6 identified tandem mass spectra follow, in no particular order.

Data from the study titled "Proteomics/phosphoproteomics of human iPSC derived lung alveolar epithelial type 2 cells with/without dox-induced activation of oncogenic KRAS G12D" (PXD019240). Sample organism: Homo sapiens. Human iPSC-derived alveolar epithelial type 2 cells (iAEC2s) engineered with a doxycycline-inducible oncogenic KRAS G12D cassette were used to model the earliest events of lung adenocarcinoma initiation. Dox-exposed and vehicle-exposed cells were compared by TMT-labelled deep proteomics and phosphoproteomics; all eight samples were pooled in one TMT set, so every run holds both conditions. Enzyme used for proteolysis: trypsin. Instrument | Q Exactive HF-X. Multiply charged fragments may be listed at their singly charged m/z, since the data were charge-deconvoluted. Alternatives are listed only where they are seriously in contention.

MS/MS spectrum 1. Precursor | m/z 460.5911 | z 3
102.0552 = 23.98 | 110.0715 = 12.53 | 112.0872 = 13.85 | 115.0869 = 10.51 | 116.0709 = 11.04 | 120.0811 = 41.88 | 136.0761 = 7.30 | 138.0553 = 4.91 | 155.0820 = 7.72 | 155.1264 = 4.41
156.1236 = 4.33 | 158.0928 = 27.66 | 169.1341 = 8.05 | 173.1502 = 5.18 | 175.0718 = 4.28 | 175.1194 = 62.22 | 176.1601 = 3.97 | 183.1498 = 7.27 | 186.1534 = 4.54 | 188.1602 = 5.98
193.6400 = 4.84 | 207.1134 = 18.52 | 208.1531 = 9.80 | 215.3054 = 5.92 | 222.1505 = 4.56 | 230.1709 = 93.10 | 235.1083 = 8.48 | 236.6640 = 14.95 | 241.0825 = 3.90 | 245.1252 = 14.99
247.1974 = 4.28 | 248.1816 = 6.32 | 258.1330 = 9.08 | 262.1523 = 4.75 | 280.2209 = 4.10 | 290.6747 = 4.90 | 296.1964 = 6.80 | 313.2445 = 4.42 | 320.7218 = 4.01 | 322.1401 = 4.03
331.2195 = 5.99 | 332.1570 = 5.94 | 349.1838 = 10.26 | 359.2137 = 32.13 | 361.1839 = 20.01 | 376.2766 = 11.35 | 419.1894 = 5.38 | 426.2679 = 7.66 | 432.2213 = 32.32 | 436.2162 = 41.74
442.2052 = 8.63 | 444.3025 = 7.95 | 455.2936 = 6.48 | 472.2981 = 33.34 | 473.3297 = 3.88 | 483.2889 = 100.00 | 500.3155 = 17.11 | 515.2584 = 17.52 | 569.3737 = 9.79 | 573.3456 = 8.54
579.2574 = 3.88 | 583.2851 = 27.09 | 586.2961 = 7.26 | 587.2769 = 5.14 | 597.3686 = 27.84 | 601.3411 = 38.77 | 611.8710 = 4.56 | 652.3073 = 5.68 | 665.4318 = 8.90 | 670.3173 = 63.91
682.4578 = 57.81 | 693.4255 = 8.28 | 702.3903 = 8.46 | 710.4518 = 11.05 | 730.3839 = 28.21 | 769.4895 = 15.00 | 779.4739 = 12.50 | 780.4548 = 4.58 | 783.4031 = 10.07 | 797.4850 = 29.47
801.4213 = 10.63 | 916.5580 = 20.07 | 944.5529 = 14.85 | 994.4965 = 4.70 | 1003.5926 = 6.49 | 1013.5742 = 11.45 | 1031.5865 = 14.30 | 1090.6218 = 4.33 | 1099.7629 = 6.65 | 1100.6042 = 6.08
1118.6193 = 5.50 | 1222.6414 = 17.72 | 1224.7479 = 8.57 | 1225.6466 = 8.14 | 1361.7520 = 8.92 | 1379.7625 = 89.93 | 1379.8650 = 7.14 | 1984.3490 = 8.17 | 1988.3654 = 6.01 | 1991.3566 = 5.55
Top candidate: (tmt)-RGGPISFSSSR (confidence 0.99)
Calculated monoisotopic mass: 1378.7520 Da; Precursor mass error: -0.4 ppm; Cleavages seen: 10 of 10; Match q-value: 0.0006; Taxon: Homo sapiens
Assigned peaks: {"immonium R-NH3": 112.0872, "immonium F": 120.0811, "internal GP": 155.0820, "y1-NH3": 158.0928, "internal SS": 175.0718, "y1": 175.1194, "b1 2+": 193.6400, "internal SF-CO": 207.1134, "b2 2+": 222.1505, "tag ion": 230.1709, "internal SF": 235.1083, "y2-NH3": 245.1252, "y2": 262.1523, "b4-NH3 2+": 290.6747, "internal SFS": 322.1401, "y3-NH3": 332.1570, "y3": 349.1838, "y4-NH3": 419.1894, "b2-NH3": 426.2679, "y8-NH3 2+": 432.2213, "y4": 436.2162, "b3-NH3": 483.2889, "b3": 500.3155, "a4": 569.3737, "y5": 583.2851, "b4": 597.3686, "y6-H2O": 652.3073, "y6": 670.3173, "a5": 682.4578, "b5-NH3": 693.4255, "b5": 710.4518, "a6": 769.4895, "b6-H2O": 779.4739, "b6-NH3": 780.4548, "y7": 783.4031, "b6": 797.4850, "a7": 916.5580, "b7": 944.5529, "y10": 994.4965, "a8": 1003.5926, "b8-H2O": 1013.5742, "b8": 1031.5865, "a9": 1090.6218, "b9-H2O": 1100.6042, "b9": 1118.6193, "precursor": 1379.7625}

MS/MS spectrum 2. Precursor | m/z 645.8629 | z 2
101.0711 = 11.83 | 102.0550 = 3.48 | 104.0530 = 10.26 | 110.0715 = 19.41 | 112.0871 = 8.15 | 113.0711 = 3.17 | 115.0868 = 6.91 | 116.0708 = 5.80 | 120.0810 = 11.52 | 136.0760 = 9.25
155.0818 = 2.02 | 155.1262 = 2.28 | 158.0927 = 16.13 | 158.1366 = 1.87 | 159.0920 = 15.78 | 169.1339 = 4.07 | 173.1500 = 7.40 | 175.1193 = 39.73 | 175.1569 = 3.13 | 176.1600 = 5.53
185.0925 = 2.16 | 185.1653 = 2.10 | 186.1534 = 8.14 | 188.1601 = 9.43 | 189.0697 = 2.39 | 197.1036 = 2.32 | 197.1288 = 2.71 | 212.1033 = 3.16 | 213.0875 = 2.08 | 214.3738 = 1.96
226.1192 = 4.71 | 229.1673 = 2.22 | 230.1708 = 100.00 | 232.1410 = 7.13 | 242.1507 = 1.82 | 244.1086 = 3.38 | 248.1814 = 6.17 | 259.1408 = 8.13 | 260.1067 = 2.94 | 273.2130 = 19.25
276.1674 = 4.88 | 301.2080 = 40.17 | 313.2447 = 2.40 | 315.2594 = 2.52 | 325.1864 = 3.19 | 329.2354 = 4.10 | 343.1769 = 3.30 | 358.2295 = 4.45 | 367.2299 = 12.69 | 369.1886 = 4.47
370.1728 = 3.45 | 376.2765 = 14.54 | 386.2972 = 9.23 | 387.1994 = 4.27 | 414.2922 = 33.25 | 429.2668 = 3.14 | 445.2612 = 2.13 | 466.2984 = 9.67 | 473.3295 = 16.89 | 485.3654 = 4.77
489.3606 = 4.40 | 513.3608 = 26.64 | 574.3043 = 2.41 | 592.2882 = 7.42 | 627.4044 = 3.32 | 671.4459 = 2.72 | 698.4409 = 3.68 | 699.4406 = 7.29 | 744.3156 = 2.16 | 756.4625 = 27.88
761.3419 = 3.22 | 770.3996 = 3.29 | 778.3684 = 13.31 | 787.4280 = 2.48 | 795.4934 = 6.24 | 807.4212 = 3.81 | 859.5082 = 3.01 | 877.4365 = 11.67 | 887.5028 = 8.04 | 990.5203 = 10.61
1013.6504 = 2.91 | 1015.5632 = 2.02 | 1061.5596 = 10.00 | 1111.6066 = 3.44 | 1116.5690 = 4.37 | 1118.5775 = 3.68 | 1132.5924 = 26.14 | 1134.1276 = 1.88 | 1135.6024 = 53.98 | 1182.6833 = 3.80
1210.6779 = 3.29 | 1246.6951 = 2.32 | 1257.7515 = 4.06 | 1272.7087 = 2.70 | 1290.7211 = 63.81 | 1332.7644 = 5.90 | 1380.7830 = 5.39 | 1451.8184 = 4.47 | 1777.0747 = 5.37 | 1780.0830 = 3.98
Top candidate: (tmt)-AIVWGMQTR (confidence 0.99)
Calculated monoisotopic mass: 1289.7117 Da; Precursor mass error: -0.4 ppm; Cleavages seen: 8 of 8; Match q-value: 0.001; Taxon: Homo sapiens
Assigned peaks: {"immonium Q": 101.0711, "immonium M": 104.0530, "immonium R-NH3": 112.0871, "y1-NH3": 158.0927, "immonium W": 159.0920, "y1": 175.1193, "tag ion": 230.1708, "y2-NH3": 259.1408, "a1": 273.2130, "y2": 276.1674, "b1": 301.2080, "internal VWG": 343.1769, "a2": 386.2972, "y3-NH3": 387.1994, "b2": 414.2922, "a3": 485.3654, "b3": 513.3608, "y5": 592.2882, "a4": 671.4459, "b4": 699.4406, "b5": 756.4625, "y6-NH3": 761.3419, "y6": 778.3684, "a6": 859.5082, "y7": 877.4365, "b6": 887.5028, "y8": 990.5203, "b7": 1015.5632, "precursor": 1290.7211}

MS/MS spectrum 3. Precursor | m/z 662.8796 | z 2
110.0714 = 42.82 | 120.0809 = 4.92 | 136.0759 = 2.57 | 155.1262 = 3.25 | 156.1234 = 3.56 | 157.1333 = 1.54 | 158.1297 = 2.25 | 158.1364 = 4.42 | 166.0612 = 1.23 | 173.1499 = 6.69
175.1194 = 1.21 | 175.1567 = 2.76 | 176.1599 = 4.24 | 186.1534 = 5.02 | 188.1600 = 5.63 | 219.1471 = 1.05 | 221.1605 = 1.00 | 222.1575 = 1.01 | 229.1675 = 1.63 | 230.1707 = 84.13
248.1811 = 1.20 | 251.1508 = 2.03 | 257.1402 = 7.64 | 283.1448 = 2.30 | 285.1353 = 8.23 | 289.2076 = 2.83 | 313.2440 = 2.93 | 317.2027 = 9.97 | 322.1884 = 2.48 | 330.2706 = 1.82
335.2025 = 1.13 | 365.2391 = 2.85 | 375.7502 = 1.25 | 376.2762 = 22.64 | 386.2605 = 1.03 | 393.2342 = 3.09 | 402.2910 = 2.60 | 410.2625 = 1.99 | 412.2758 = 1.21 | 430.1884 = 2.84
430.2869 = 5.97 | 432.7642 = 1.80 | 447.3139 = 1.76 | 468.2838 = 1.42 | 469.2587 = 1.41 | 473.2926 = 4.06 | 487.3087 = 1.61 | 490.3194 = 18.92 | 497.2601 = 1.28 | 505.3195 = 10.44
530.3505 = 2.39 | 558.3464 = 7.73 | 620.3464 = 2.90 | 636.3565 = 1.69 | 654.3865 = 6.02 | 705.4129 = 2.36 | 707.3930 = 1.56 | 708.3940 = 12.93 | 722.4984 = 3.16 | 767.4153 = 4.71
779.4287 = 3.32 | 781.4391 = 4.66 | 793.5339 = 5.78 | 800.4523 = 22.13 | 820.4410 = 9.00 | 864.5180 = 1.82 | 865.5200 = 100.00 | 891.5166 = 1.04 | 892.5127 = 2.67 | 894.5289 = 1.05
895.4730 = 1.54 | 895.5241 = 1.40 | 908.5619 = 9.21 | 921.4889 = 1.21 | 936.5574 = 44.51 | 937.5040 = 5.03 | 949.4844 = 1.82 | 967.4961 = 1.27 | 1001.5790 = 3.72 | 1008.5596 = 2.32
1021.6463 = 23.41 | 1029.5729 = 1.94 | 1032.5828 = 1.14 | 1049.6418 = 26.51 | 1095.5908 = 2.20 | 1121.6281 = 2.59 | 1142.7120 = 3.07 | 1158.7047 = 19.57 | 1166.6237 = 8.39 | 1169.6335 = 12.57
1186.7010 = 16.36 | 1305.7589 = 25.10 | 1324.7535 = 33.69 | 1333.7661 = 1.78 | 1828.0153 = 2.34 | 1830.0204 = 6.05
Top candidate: (tmt)-SLQFDEK(tmt) (confidence 0.90)
Calculated monoisotopic mass: 1323.7440 Da; Precursor mass error: +0.5 ppm; Cleavages seen: 6 of 6; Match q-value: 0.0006; Taxon: Homo sapiens
Assigned peaks: {"immonium F": 120.0809, "tag ion": 230.1707, "a1": 289.2076, "b1": 317.2027, "y1": 376.2762, "a2": 402.2910, "b2-H2O": 412.2758, "b2": 430.2869, "y2-H2O": 487.3087, "y2": 505.3195, "a3": 530.3505, "b3": 558.3464, "y3": 620.3464, "b4": 705.4129, "y4": 767.4153, "b5": 820.4410, "y5": 895.4730, "a6": 921.4889, "b6": 949.4844, "y6": 1008.5596, "precursor": 1324.7535}

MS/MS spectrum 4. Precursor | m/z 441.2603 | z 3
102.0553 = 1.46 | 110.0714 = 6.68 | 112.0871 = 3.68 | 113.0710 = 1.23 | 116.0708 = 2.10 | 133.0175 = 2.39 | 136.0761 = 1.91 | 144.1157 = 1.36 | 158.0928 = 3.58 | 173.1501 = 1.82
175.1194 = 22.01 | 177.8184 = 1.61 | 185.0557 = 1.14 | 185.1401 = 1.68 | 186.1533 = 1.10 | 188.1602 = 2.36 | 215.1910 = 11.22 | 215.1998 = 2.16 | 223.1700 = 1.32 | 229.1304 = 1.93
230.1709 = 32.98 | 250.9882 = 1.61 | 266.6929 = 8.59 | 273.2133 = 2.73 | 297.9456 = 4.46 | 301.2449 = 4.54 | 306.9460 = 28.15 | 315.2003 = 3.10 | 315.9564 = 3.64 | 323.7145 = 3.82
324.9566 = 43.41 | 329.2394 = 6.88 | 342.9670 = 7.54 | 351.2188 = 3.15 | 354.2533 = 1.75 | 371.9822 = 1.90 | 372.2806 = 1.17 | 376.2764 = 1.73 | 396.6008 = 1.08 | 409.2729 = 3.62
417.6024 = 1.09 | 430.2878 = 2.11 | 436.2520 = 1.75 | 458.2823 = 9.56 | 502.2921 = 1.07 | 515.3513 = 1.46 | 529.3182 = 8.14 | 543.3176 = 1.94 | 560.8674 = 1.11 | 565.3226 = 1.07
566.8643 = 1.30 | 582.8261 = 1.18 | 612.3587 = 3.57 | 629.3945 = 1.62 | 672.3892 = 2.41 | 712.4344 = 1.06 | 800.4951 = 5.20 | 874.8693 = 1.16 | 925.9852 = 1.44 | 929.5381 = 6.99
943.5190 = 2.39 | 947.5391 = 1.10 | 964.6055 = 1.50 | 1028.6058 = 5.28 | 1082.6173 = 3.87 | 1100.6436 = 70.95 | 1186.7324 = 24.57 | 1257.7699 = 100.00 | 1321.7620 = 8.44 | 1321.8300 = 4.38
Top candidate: (tmt)-VEAM(ox)NK(tmt)R (confidence 0.90)
Calculated monoisotopic mass: 1320.7590 Da; Precursor mass error: +0.1 ppm; Cleavages seen: 6 of 6; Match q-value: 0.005; Taxon: Homo sapiens
Assigned peaks: {"immonium E": 102.0553, "immonium R-NH3": 112.0871, "y1-NH3": 158.0928, "y1": 175.1194, "tag ion": 230.1709, "y2 2+": 266.6929, "a1": 301.2449, "y3-NH3 2+": 315.2003, "y3 2+": 323.7145, "b1": 329.2394, "a2": 430.2878, "b2": 458.2823, "y2-NH3": 515.3513, "b3": 529.3182, "b6-H2O 2+": 565.3226, "b4-CH4SO": 612.3587, "y3-NH3": 629.3945, "y5-CH4SO": 800.4951, "y6-CH4SO": 929.5381, "precursor": 1321.7620}

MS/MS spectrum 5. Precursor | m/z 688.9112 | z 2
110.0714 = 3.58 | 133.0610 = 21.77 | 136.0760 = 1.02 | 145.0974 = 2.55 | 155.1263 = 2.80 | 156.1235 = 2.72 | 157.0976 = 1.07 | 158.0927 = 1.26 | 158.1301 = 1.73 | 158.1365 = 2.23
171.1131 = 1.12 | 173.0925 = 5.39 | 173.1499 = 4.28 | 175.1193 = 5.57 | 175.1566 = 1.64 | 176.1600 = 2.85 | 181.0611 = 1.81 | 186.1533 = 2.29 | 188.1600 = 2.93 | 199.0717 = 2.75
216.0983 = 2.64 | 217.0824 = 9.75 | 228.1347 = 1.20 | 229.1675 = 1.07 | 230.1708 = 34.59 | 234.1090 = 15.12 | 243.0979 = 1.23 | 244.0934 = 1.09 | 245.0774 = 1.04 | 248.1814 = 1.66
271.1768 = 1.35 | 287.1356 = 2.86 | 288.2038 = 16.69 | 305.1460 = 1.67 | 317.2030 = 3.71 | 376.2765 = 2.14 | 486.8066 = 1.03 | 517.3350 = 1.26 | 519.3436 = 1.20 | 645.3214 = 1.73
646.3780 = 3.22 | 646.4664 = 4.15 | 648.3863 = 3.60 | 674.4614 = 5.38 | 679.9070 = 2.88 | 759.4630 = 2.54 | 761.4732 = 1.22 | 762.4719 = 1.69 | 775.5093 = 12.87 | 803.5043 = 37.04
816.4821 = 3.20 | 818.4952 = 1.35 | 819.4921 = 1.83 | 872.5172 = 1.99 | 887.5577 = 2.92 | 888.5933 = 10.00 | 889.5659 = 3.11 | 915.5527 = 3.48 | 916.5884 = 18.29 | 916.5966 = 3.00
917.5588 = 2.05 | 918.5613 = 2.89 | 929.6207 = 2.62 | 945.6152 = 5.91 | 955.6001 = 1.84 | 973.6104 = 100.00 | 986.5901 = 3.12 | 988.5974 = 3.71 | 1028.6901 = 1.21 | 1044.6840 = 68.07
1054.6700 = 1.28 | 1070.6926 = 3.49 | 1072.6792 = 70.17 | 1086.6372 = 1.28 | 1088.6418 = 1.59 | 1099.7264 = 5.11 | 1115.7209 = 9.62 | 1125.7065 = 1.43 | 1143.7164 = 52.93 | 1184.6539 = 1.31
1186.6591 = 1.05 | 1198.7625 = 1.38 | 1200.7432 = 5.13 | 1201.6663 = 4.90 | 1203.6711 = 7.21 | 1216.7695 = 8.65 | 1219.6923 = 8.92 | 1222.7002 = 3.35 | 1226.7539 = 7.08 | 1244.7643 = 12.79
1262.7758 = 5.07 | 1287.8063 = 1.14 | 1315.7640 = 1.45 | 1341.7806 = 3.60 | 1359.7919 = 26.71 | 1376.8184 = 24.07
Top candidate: (tmt)-SK(tmt)ELGVATN (confidence 0.99)
Calculated monoisotopic mass: 1375.8077 Da; Precursor mass error: +0.1 ppm; Cleavages seen: 8 of 8; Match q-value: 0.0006; Taxon: Homo sapiens
Assigned peaks: {"y1": 133.0610, "internal AT-CO": 145.0974, "internal GV": 157.0976, "internal LG": 171.1131, "internal AT": 173.0925, "y2-H2O": 216.0983, "y2-NH3": 217.0824, "internal GVA": 228.1347, "tag ion": 230.1708, "y2": 234.1090, "y3-H2O": 287.1356, "y3": 305.1460, "b1": 317.2030, "a2": 646.4664, "b2": 674.4614, "precursor-H2O 2+": 679.9070, "a3": 775.5093, "b3": 803.5043, "a4": 888.5933, "b4": 916.5884, "a5": 945.6152, "b5-H2O": 955.6001, "b5": 973.6104, "a6": 1044.6840, "b6-H2O": 1054.6700, "b6": 1072.6792, "a7": 1115.7209, "b7-H2O": 1125.7065, "b7": 1143.7164, "a8": 1216.7695, "b8-H2O": 1226.7539, "b8": 1244.7643, "precursor": 1376.8184}

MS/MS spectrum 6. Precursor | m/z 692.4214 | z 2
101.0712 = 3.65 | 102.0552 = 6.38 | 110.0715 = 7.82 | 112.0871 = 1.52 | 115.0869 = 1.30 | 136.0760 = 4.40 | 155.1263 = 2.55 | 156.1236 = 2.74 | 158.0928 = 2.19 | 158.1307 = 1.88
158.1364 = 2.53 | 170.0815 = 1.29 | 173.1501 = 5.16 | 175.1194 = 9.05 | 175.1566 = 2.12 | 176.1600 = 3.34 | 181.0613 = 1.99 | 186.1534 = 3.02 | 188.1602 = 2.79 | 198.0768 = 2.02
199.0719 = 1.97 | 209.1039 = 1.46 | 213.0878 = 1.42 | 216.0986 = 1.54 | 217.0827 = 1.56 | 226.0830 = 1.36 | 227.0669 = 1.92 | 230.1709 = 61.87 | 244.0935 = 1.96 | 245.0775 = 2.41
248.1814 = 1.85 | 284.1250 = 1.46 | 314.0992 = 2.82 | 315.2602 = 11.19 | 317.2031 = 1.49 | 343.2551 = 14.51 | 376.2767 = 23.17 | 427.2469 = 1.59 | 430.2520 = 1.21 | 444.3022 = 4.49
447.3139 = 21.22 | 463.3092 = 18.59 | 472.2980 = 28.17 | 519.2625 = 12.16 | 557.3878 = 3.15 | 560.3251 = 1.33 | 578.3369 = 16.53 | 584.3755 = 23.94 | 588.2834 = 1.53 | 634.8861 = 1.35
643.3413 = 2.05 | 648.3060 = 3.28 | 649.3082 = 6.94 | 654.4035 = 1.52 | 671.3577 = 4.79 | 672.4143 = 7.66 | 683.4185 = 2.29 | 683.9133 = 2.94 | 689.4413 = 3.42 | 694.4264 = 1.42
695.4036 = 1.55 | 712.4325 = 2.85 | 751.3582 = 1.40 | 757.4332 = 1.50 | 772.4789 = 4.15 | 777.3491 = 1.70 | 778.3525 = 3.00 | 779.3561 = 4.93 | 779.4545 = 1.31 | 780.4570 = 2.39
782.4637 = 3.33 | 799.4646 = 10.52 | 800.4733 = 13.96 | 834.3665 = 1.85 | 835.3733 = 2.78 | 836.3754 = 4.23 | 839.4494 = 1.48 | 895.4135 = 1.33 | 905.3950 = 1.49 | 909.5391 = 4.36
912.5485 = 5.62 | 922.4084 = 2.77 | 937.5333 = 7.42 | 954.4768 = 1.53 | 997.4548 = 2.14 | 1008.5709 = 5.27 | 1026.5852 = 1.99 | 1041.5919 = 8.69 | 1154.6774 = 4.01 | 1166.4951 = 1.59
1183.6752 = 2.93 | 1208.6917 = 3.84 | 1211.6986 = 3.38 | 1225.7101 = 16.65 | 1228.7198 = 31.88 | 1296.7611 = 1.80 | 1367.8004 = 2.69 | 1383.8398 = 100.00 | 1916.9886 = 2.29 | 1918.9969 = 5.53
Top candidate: (tmt)-IEISQHAK(tmt) (confidence 0.99)
Calculated monoisotopic mass: 1382.8287 Da; Precursor mass error: -0.4 ppm; Cleavages seen: 7 of 7; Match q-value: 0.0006; Taxon: Homo sapiens
Assigned peaks: {"immonium Q": 101.0712, "immonium E": 102.0552, "immonium H": 110.0715, "tag ion": 230.1709, "a1": 315.2602, "b1": 343.2551, "y1": 376.2767, "a2": 444.3022, "y2": 447.3139, "b2": 472.2980, "a3": 557.3878, "y3": 584.3755, "b4-H2O": 654.4035, "b4": 672.4143, "precursor-H2O 2+": 683.4185, "precursor-NH3 2+": 683.9133, "y4-H2O": 694.4264, "y4-NH3": 695.4036, "y4": 712.4325, "a5": 772.4789, "b5-H2O": 782.4637, "y5": 799.4646, "b5": 800.4733, "a6": 909.5391, "y6": 912.5485, "b6": 937.5333, "b7": 1008.5709, "y7": 1041.5919, "precursor": 1383.8398}